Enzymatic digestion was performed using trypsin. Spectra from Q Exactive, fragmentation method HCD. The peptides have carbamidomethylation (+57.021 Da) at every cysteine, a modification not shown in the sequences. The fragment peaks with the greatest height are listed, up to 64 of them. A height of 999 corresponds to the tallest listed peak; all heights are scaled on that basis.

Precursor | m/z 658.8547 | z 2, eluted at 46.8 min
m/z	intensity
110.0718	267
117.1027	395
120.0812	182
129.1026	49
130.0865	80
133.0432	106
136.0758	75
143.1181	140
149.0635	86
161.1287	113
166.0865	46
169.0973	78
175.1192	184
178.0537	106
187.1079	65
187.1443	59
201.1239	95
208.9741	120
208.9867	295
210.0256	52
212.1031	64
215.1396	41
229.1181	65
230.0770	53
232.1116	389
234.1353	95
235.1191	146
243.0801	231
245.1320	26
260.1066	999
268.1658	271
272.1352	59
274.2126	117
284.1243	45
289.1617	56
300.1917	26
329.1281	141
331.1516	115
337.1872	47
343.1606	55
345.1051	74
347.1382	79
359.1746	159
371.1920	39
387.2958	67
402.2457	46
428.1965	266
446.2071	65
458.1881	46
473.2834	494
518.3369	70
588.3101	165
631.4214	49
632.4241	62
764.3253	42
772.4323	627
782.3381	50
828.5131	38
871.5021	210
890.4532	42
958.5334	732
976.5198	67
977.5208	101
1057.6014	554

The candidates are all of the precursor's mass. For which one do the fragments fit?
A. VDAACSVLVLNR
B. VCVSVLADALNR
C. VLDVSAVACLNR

B fits best. In terms of matched b and y ions, the counts are 3 for A, 12 for B and 4 for C.

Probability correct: 0.99
Interpreted peaks:
Imm-C(cam) 133.0432
internal VS-H2O 169.0973
y1 175.1192
internal VS 187.1079
a2 232.1116
b2 260.1066
y2-NH3 272.1352
y2 289.1617
internal SVL 300.1917
internal CVS-H2O 329.1281
internal CVS 347.1382
b3 359.1746
internal LADA 371.1920
y3 402.2457
b4-H2O 428.1965
b4 446.2071
y4 473.2834
y5 588.3101
y7 772.4323
y8 871.5021
y9 958.5334
y10 1057.6014